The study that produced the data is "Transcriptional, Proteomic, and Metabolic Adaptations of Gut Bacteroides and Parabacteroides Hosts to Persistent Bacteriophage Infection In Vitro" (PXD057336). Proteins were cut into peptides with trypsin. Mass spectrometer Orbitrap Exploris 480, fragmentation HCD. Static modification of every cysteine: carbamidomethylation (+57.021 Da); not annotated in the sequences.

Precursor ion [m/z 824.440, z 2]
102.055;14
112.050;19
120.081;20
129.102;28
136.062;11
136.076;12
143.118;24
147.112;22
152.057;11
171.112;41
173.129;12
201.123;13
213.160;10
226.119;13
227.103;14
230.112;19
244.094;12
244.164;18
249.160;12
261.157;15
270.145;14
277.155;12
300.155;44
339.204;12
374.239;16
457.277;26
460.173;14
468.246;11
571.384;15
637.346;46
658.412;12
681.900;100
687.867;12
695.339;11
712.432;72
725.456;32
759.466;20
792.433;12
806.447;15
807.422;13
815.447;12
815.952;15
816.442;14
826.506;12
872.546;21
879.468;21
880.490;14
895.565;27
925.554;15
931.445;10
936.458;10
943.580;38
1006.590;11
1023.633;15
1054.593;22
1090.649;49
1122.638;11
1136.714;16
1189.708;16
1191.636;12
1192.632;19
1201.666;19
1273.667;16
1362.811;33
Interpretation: AVEFFENVPQILNK, probability 99%
Modified residues: none; Formula: C77H118N18O22; Calculated monoisotopic mass: 1646.8668 Da; Explained intensity: 31%; Bonds covered: 9 of 13; Order not fixed by the main ion series: A1-V2, N7-V8, P9-I11
Peak labels: 102.055: Imm-E | 120.081: Imm-F | 129.102: y1-H2O | 143.118: a2 | 147.112: y1 | 171.112: b2 | 261.157: y2 | 300.155: b3 | 339.204: PQI internal | 374.239: y3 | 712.432: y6 | 815.447: p-H2O 2+ | 815.952: p-H2O 2+ iso1 | 925.554: y8 | 936.458: b8 | 1054.593: y9 | 1201.666: y10